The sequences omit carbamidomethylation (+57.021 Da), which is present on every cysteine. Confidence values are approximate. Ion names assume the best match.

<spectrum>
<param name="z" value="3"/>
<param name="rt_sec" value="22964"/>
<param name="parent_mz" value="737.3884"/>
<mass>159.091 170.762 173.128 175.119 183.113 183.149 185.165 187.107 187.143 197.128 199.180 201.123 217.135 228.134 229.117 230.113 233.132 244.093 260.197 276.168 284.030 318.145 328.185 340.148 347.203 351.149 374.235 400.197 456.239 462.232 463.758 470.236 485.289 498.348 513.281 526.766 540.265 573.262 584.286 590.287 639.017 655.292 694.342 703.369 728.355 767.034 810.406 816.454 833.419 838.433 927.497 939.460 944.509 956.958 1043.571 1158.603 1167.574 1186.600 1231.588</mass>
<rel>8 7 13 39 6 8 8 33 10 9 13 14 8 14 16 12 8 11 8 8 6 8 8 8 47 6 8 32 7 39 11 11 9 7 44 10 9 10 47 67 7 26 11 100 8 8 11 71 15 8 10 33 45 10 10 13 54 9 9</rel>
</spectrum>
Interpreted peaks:
m/z 175.119: y1+ +R
m/z 276.168: y2+ +T
m/z 347.203: y3+ +A
m/z 462.232: y4+ +D
m/z 590.287: y5+ +Q
m/z 703.369: y6+ +L
m/z 816.454: y7+ +L
m/z 944.509: y8+ +Q
m/z 1043.571: y9+ +V
m/z 1158.603: y10+ +D
m/z 400.197: b3+ +YVH
m/z 513.281: b4+ +L
m/z 810.406: b7+ +PAE
m/z 939.460: b8+ +E
m/z 470.236: b8++
m/z 526.766: b9++ +I
m/z 1167.574: b10+ +D
m/z 584.286: b10++
m/z 573.262: y5-NH3+
m/z 927.497: y8-NH3+
m/z 463.758: y8-H2O++
m/z 485.289: a4+
m/z 201.123: int(ID-CO)
m/z 228.134: int(VQ)
m/z 229.117: int(ID)
m/z 244.093: int(QD)
m/z 328.185: int(IDV)
m/z 540.265: int(PAEEI)
m/z 655.292: int(PAEEID)
Rank 1: YVHLPAEEIDVQLLQDATR [very high, 99%]
PTMs: none
Elemental formula: C98H156N26O32
Precursor mass error: +2.5 ppm
Matched intensity: 74%

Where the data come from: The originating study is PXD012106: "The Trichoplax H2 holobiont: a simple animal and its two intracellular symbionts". The sample under study is from Trichoplax sp. H2. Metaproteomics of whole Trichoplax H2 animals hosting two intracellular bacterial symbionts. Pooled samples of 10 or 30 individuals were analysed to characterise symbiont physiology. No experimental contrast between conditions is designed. The sample: material: whole animals. Digestion of the proteins employed trypsin. Acquired on Q Exactive with HCD.